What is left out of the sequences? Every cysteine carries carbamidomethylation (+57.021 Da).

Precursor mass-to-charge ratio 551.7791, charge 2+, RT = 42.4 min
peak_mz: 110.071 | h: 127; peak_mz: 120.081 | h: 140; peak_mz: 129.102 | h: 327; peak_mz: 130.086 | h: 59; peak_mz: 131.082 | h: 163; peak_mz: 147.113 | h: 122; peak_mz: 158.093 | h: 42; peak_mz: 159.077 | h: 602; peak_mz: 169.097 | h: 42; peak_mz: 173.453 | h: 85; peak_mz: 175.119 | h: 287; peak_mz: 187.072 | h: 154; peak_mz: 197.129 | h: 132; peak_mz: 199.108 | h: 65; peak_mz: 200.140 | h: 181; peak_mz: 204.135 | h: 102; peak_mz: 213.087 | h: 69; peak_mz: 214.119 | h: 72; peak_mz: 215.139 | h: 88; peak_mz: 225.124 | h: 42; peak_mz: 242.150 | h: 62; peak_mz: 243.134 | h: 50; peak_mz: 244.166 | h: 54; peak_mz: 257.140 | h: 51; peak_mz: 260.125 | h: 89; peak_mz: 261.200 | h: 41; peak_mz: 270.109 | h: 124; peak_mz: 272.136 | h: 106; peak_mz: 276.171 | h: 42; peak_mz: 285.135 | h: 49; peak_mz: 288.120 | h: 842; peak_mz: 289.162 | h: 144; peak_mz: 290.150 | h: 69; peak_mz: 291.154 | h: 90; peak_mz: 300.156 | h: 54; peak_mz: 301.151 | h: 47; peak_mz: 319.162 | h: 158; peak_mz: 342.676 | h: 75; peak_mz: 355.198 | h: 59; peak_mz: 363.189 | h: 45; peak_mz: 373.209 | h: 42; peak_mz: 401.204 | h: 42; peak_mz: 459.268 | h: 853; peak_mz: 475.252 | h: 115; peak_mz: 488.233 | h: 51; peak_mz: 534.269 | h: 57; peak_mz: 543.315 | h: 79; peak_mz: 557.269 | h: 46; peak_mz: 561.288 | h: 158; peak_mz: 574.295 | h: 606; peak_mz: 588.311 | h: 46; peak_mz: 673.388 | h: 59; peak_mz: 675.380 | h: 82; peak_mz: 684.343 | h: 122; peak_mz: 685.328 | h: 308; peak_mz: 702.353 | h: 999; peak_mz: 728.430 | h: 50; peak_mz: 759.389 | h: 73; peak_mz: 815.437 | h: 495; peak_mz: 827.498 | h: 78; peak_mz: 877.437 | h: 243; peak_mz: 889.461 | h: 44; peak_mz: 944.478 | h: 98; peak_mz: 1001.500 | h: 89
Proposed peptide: TGEIQDGINR
Certainty: near certain, 99%
Formula: C44H75N15O18
Monoisotopic mass: 1101.5415 Da
Precursor error: +2.0 ppm
Explained intensity: 66%
Cleavages seen: 8 of 9
Protein: Tetratricopeptide repeat protein (HMPREF0397_1350, D5RDR5)
Protein positions: 446-455
Protein's organism: Fusobacterium nucleatum
Measured neutral mass: 1101.544 Da
Residues the ladder does not order: G7-I8
Ion assignments: 131.082 -> a2; 158.093 -> y1-NH3; 159.077 -> b2; 175.119 -> y1; 187.072 -> internal GE; 215.139 -> internal EI-CO; 225.124 -> internal EI-H2O; 242.150 -> internal IQ; 243.134 -> internal EI; 260.125 -> a3; 270.109 -> b3-H2O; 272.136 -> y2-NH3; 288.120 -> b3; 289.162 -> y2; 300.156 -> internal GEI; 342.676 -> y6-H2O 2+; 373.209 -> a4; 401.204 -> b4; 459.268 -> y4; 557.269 -> y5-NH3; 574.295 -> y5; 684.343 -> y6-H2O; 685.328 -> y6-NH3; 702.353 -> y6; 815.437 -> y7; 944.478 -> y8; 1001.500 -> y9

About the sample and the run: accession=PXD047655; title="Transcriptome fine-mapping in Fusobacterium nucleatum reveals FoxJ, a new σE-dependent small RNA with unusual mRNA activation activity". The sample was prepared from Fusobacterium nucleatum subsp. nucleatum ATCC 23726. The sample: strain: ATCC 23726; material: cells; genome: NZ_CP028109.1. Digested with trypsin. The mass spectrometer used was Orbitrap Fusion, with HCD as the fragmentation method.